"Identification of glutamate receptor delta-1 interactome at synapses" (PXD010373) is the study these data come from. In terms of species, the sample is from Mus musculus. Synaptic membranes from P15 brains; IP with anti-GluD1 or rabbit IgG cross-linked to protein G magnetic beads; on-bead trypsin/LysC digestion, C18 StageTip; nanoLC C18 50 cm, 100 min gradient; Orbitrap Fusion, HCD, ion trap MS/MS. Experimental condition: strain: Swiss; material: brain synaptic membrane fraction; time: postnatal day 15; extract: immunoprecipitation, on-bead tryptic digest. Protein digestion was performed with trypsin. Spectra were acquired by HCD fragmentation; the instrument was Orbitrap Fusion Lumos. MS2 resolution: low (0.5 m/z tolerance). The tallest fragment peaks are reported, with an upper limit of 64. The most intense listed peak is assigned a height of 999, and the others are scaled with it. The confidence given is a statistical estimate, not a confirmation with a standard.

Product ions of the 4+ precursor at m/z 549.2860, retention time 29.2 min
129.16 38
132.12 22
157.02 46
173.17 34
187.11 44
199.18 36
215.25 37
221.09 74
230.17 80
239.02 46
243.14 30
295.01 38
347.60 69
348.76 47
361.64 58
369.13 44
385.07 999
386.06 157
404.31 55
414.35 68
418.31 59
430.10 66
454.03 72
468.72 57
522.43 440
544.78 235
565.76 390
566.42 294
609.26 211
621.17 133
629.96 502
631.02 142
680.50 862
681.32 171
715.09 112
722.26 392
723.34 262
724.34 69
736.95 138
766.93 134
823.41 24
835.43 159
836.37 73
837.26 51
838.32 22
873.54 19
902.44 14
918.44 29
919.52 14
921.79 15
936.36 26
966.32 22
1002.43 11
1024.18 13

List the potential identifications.
VDHGAEIITQSPSRSSVASPR (0.99)

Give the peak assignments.
y10 2+ at 522.43, y11 2+ at 565.76, y12 2+ at 629.96, y13 2+ at 680.50, y14 2+ at 736.95, b2 at 215.25, b6 at 609.26, b7 at 722.26, b7 2+ at 361.64, b8 at 835.43, b8 2+ at 418.31, b9 at 936.36, b9 2+ at 468.72, y1-H2O at 157.02, a2 at 187.11, y12-H2O 2+ or y12-NH3 2+ at 621.17, parent-H2O 4+ at 544.78, b8 isotope at 836.37

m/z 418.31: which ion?
m/z 418.31 corresponds to b8 2+, i.e. the first 8 residues (VDHGAEII), charge 2+.

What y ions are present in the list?
y10, y11, y12, y13 and y14.